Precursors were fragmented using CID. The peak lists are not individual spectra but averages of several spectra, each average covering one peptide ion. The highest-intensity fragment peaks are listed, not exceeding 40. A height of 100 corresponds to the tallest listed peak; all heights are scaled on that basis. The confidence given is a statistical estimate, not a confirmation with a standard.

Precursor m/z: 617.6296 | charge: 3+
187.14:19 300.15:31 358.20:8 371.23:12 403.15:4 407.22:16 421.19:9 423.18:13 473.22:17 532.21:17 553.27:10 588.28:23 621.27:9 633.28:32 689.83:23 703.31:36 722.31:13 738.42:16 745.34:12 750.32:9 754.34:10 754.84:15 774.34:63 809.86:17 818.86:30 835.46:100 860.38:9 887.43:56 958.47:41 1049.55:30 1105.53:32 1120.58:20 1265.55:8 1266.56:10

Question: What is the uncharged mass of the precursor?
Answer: 1849.867 Da, i.e. (m/z − 1.00728) × 3.

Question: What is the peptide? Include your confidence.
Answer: TIEELC[Carbamidomethyl]FALADEHFR (prob. 99%)

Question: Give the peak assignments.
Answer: y4 (588.28), y5 +D (703.31), y6 +A (774.34), y7 +L (887.43), y8 +A (958.47), y9 +F (1105.53), y9²⁺ (553.27), y10 +C[Carbamidomethyl] (1265.55), y10²⁺ (633.28), y11²⁺ +L (689.83), y12²⁺ +E (754.34), y13²⁺ +E (818.86), b4 (473.22), y12-H2O²⁺ (745.34), y13-H2O²⁺ (809.86), a2 (187.14), int(LAD) (300.15), int(ELC[Carbamidomethyl]) (403.15), int(LC[Carbamidomethyl]F) (421.19), y12²⁺ isotope (754.84), y10 isotope (1266.56)

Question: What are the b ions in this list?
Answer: b4.